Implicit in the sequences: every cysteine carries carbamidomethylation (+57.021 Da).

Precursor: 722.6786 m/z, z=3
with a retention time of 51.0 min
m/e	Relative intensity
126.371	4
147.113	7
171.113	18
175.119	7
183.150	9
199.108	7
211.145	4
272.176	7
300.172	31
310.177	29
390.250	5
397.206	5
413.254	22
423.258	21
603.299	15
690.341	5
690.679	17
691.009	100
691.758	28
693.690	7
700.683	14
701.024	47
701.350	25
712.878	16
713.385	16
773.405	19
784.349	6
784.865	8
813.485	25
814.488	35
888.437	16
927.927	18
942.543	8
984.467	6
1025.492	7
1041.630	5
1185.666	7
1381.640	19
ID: TPLGETWPMQHDGISFHGR - 99%
From protein: SAM dependent methyltransferase, hypothetical (BruAb1_0147, Q57FM5)
Protein positions: 155-173
Measured neutral mass: 2165.014 Da
Residues whose order the peaks leave open: T1-P2, G4-W7, P8-Q10, G13-I14, S15-G18
Peak identities: 773.405 y7, 1381.640 y12, 927.927 y16++, 171.113 a2, 888.437 y8, 603.299 y5, 1025.492 y9, 199.108 b2, 175.119 y1, 984.467 y17++, 397.206 internal-PLGE

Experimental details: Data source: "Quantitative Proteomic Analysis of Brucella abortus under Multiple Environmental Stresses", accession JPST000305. Organism(s): Brucella abortus. Sample details: strain: 104-M; material: cells. Proteins were subjected to digestion with trypsin. The experiment used Q Exactive as its mass spectrometer.